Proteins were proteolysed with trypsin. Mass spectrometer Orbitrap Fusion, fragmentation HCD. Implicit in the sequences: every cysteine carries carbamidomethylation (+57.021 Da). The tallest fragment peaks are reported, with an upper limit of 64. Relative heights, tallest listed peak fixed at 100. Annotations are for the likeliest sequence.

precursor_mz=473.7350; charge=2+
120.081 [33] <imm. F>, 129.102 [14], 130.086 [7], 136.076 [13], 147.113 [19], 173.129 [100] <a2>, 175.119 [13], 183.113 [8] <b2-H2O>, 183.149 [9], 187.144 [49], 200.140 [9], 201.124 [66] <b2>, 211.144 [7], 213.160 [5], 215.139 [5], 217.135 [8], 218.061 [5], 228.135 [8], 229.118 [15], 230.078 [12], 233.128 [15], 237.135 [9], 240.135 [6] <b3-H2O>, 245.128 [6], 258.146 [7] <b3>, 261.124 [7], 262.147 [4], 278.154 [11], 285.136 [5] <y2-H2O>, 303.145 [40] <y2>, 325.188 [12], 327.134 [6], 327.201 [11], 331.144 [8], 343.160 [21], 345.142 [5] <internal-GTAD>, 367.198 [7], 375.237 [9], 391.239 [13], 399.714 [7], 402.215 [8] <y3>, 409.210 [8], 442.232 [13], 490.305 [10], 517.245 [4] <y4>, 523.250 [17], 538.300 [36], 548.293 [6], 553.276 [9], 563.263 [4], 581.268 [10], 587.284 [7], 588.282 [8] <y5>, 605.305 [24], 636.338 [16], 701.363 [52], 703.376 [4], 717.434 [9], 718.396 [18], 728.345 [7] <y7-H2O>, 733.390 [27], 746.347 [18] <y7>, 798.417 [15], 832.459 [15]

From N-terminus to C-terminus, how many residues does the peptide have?
Peptide length = 9 residues.

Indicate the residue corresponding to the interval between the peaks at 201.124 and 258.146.
The peaks are 57.022 apart, matching glycine (G) with residue mass 57.021.

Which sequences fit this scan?
SLGTADVHF
Estimated probability: 0.99

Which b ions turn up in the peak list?
b2 and b3.

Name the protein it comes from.
THO complex subunit 4 (ALYREF, Q86V81), residues 145 to 153.